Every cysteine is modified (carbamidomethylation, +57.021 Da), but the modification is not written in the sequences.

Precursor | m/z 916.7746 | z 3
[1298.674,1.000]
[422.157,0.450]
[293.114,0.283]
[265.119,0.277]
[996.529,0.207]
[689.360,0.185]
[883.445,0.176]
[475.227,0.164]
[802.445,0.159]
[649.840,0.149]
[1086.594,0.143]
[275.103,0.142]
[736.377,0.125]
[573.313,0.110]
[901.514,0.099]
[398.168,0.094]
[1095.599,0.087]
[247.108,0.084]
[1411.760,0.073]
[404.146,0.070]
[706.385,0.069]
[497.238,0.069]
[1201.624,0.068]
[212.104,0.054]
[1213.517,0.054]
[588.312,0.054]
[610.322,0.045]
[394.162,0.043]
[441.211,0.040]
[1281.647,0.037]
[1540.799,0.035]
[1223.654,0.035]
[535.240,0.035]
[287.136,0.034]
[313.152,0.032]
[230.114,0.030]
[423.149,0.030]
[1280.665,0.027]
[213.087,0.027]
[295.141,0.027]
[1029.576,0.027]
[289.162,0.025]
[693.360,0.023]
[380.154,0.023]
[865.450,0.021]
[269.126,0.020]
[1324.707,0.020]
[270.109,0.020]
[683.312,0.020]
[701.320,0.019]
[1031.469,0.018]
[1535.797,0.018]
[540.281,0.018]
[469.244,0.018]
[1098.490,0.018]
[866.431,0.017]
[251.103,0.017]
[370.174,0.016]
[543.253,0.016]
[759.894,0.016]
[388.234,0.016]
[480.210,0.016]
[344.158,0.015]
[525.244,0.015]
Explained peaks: y2 at 289.162, b4 at 344.158, y3 at 388.234, b6-18 at 525.244, b6 at 543.253, y5 at 573.313, b8-18 at 683.312, b8 at 701.320, y6 at 736.377, y13-17^2+ at 759.894, y7 at 883.445, y8 at 996.529, y9 at 1095.599, b11 at 1098.490, b12 at 1213.517, y10 at 1223.654, y11 at 1324.707, y13 at 1535.797
Candidates, best first:
1. GQGTQASASFYDPNTQVLFYGQVNR: high, 95%
PTMs: none
Calculated monoisotopic mass: 2747.2940 Da
Explained intensity: 18%
Residues whose order the peaks leave open: G1-T4, Q5-A6, S7-A8, S9-Y11, P13-N14, G21-Q22, N24-R25

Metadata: Sample species: Bombyx mori. The sample: material: whole animal; time: pupa, day 3 post-pupation; stage: pupa. The peptides come from proteins digested with trypsin. Tandem mass spectra were obtained on Orbitrap Exploris 480 by means of HCD fragmentation.